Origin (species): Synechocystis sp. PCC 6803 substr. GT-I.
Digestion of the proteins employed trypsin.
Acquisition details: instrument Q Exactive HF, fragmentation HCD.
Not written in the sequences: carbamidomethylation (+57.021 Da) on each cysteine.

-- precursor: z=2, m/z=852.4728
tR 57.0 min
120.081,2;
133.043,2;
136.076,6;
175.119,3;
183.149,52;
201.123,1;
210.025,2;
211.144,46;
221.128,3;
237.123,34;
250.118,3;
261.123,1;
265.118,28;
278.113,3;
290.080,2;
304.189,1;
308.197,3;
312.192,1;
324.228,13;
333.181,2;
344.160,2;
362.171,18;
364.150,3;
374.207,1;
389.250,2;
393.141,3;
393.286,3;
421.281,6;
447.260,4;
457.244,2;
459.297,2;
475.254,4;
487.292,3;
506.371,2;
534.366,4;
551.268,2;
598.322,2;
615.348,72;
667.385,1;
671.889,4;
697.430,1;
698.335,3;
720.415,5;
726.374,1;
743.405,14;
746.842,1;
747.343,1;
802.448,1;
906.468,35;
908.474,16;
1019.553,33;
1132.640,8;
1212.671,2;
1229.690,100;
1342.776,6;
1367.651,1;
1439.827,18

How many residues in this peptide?
Length: 14 residues.

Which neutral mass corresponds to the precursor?
1702.931 Da; that is (m/z − 1.00728) times 2.

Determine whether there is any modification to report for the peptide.
No.

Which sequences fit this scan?
TYPLPILYQPETLR
Estimated confidence: 99%

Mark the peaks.
ion	m/z
y1	175.119
y3	389.250
y5	615.348
y6	743.405
y7	906.468
y8	1019.553
y9	1132.640
y10	1229.690
y11	1342.776
y11++	671.889
y12	1439.827
y12++	720.415
b2	265.118
b3	362.171
b4	475.254
y5-NH3	598.322
y6-NH3	726.374
y10-NH3	1212.671
b3-H2O	344.160
b4-H2O	457.244
b6-H2O	667.385
a2	237.123
a4	447.260
int(PL-CO)	183.149
int(PL)	211.144
int(YP)	261.123
int(PLP)	308.197
int(LPI)	324.228
int(YPL)	374.207
int(PLPI)	421.281
int(PILY)	487.292
int(PLPIL)	534.366
int(PLPILY)	697.430
imm Y	136.076
Probably mixed in: NYDLGTYECAGCELPLFSSETK, 3+, precursor 852.04. Ions: b2 278.113, b3 393.141, y5 551.268, y6 698.335, y8 908.474, y12 1367.651